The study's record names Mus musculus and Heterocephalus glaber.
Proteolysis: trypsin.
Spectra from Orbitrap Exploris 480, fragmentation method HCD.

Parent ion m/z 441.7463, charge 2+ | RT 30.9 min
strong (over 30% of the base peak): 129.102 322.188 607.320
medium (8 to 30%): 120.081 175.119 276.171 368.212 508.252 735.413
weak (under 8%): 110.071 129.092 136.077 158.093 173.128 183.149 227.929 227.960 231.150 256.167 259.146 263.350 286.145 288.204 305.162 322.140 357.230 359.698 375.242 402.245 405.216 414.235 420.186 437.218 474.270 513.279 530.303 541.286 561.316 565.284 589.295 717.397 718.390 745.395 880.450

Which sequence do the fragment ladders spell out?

Taking the precursor at m/z 441.7463 with its charge of 2+, we get a neutral mass of 881.478 Da.

y series, read from the C-terminus, starting from water plus a proton (19.018):
y1 175.119: +156.101 = R
y2 322.188: +147.069 = F
y3 437.218: +115.030 = D
y4 508.252: +71.034 = A
y5 607.320: +99.068 = V
y6 735.413: +128.093 = K
From the last y ion up to MH+: 147.07 = F

b series (read from the N-terminus; start 1.007, a proton):
b2 276.171: +275.164 = perhaps F + K (order unknown)
b3 375.242: +99.071 = V

Peptide matched to the spectrum: FKVADFR, computed mass 881.476 Da.

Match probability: 99%
Peak annotations: 120.081 imm. F, 158.093 y1-NH3, 175.119 y1, 259.146 b2-NH3, 276.171 b2, 305.162 y2-NH3, 322.188 y2, 357.230 b3-H2O, 359.698 y6-NH3^2+, 368.212 y6^2+, 375.242 b3, 414.235 int(KVAD), 420.186 y3-NH3, 437.218 y3, 508.252 y4, 607.320 y5, 718.390 y6-NH3, 735.413 y6